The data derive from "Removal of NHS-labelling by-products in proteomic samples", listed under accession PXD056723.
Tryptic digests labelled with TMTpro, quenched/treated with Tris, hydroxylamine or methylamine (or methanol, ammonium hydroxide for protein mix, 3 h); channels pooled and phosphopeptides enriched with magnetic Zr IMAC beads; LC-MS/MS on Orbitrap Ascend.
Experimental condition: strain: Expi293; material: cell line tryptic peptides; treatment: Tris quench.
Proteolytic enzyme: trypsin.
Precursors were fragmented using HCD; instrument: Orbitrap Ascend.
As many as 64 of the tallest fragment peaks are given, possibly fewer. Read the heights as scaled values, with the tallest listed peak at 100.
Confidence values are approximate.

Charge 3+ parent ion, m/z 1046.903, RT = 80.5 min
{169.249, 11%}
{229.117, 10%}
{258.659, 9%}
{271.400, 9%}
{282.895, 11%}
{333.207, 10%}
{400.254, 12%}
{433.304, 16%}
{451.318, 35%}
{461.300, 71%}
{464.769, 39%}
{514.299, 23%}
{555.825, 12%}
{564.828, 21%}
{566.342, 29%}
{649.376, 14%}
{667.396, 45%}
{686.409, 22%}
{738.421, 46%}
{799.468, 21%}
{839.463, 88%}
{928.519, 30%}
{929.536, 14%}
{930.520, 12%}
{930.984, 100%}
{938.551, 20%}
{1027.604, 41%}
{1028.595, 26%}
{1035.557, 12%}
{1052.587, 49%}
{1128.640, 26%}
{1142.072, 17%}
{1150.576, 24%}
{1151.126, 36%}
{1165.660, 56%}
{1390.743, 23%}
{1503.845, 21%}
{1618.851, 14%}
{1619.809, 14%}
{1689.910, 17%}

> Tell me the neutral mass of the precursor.
(m/z − 1.00728) × 3 = 3137.687 Da.

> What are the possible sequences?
{"[TMTpro]-GVPQIEVTFDIDANGILNVTATDK[TMTpro]": 0.99}

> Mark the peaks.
{"y5": 839.463, "b2": 461.300, "y8": 1165.660, "y7": 1052.587, "y4": 738.421, "y3": 667.396, "b7": 1027.604, "y1": 451.318, "b6": 928.519, "y2": 566.342, "b8": 1128.640, "b10": 1390.743, "b4": 686.409, "b11": 1503.845, "y6": 938.551, "b13": 1689.910, "a2": 433.304, "b12": 1618.851, "y3-H2O": 649.376, "y7-NH3": 1035.557, "int. EV": 229.117}

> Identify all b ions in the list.
b2, b4, b6, b7, b8, b10, b11, b12 and b13.

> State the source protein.
Heat shock 70 kDa protein 1-like (HSPA1L, P34931, Homo sapiens), residues 472 to 495; the same sequence is also encoded elsewhere (other genes: 4).